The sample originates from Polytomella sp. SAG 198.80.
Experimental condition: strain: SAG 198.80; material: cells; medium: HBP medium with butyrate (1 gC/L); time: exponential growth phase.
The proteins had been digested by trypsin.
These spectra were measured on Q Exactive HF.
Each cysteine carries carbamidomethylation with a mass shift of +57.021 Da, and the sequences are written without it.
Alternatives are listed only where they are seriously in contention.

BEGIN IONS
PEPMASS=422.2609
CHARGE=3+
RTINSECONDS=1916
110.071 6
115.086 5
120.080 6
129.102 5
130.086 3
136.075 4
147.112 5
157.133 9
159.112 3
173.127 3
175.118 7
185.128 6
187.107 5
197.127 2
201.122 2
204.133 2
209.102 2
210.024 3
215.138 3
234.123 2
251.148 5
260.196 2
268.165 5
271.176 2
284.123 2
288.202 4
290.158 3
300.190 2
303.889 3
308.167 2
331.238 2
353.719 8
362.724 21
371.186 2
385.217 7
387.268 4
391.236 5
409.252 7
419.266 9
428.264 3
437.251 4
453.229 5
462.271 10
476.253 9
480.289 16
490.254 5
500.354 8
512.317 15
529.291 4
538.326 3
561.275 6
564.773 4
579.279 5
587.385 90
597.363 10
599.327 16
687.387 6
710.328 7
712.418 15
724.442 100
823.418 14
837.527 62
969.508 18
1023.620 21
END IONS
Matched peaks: 175.118 y1, 288.202 y2, 387.268 y3, 500.354 y4, 587.385 y5, 724.442 y6, 362.724 y6^2+, 837.527 y7, 419.266 y7^2+, 1023.620 y9, 512.317 y9^2+, 597.363 y11^2+, 271.176 y2-NH3, 353.719 y6-H2O^2+, 480.289 b10-H2O^2+, 115.086 a2, 159.112 internal-VS-CO, 173.127 internal-SL-CO, 187.107 internal-VS, 201.122 internal-SL, 251.148 internal-LH, 300.190 internal-SVL, 437.251 internal-SVLH, 110.071 H immonium
Possible sequences:
- AAVSVLHSLVLR, probability 0.99
Mods: none
Explained intensity: 65%
Bond coverage: 9 of 11
Protein match: Uncharacterized protein (PPAR00522_LOCUS7560, A0A7S0UX95)
Order not shown by the fragments: A2-V3, S4-V5
Another precursor seems to contribute: LALEQLHAMIK (3+), giving 147.112 y1, 185.128 b2, 260.196 y2, 391.236 y3, 462.271 y4, 599.327 y5, 712.418 y6, 969.508 y8